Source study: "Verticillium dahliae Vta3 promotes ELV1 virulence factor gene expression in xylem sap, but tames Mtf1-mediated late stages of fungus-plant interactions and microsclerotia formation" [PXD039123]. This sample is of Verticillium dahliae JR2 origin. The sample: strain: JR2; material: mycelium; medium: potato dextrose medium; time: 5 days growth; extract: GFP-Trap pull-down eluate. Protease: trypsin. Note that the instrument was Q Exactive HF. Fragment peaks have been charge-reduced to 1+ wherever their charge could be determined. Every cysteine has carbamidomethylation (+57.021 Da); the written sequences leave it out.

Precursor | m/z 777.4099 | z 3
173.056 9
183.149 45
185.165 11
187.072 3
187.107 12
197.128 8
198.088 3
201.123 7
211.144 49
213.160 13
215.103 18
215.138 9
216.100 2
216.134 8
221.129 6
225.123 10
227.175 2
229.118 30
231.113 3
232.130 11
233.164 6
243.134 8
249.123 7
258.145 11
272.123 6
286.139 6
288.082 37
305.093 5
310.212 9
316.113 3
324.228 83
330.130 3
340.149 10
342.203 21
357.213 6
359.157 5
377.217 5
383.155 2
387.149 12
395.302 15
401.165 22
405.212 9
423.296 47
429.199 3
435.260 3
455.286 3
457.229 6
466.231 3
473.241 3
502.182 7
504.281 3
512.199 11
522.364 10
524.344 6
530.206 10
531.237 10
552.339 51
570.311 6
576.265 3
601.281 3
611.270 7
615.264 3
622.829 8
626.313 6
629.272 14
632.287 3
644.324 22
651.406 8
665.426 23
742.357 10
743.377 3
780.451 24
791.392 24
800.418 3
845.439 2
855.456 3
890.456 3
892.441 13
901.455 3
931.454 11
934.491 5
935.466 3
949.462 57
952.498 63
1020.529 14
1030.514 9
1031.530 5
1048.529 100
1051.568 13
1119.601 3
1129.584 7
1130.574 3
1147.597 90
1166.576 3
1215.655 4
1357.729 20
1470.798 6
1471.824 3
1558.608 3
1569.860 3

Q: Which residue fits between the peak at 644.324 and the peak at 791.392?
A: The match is phenylalanine (F): gap 147.068, residue mass 147.068.

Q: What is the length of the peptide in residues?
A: 22 residues long.

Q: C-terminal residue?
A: Asparagine, i.e. N.

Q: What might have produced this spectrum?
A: SKGEELFTGVVPILVELDGDVN (prob. 0.99)

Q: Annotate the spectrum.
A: 215.103 (y2-NH3); 216.134 (b2); 232.130 (y2); 258.145 (internal-TGV); 272.123 (internal-GDV); 286.139 (internal-LDG); 288.082 (internal-DGD); 310.212 (internal-VPI); 316.113 (internal-GEE); 324.228 (internal-PIL); 330.130 (y3-NH3); 342.203 (internal-LVE); 357.213 (internal-TGVV); 387.149 (y4-NH3); 401.165 (internal-LDGD); 405.212 (internal-FTGV); 423.296 (internal-VPIL); 429.199 (internal-GEEL); 455.286 (internal-ILVE); 457.229 (internal-VELD); 466.231 (b9-H2O++); 502.182 (y5-NH3); 531.237 (b5); 552.339 (internal-PILVE); 615.264 (y6-NH3); 622.829 (b12++); 626.313 (b6-H2O); 632.287 (y6); 644.324 (b6); 665.426 (internal-PILVEL); 791.392 (b7); 892.441 (b8); 931.454 (b9-H2O); 949.462 (b9); 1020.529 (a10); 1030.514 (b10-H2O); 1048.529 (b10); 1119.601 (a11); 1129.584 (b11-H2O); 1130.574 (b11-NH3); 1147.597 (b11); 1357.729 (b13)

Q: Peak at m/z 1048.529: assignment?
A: m/z 1048.529 is labelled b10, which refers to the first 10 residues (SKGEELFTGV), charge 1+.

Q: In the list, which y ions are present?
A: y2 and y6.

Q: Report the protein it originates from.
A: Green fluorescent protein (GFP, P42212, Aequorea victoria), residues 2 to 23.